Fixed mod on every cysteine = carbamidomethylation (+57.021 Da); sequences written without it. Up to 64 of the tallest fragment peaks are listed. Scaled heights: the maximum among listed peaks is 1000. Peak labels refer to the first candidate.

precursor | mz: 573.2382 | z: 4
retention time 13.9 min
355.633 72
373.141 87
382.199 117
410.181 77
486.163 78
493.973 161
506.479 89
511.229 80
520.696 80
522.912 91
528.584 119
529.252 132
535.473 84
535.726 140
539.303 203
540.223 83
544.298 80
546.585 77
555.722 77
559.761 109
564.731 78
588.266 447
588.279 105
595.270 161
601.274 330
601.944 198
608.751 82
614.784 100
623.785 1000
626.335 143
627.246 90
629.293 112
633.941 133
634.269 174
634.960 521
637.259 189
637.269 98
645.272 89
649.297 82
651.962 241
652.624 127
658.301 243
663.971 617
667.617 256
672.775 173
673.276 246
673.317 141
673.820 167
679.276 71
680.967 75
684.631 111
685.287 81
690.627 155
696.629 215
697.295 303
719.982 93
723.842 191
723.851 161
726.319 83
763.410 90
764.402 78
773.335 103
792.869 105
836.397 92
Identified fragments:
539.303,y4
626.335,y5 +S
763.410,y6 +H
382.199,y6^2
608.751,y11^2
637.259,y12^2 +G
672.775,y13^2 +A
633.941,y18^3
667.617,y19^3 +T
696.629,y20^3 +S
559.761,y11-H3PO4^2
588.266,y12-H3PO4^2
623.785,y13-H3PO4^2
673.317,y14-H3PO4^2
723.842,y15-H3PO4^2
373.141,b4-H2O
673.276,y13^2 13C
673.820,y14-H3PO4^2 13C
Candidates, best first:
1. DSSTMSHTVAGGGS(ph)GDHSHQVR | 95%
Cleavages seen: 9 of 21
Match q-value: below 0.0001
Species: Homo sapiens

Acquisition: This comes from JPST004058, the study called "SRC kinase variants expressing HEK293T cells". Species: Homo sapiens. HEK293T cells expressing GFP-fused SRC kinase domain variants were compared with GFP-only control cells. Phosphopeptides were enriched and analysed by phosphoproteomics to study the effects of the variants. Sample conditions: strain: HEK293T; material: cell lysate; extract: TiO2 phosphopeptide enrichment. Protein digestion was performed with trypsin.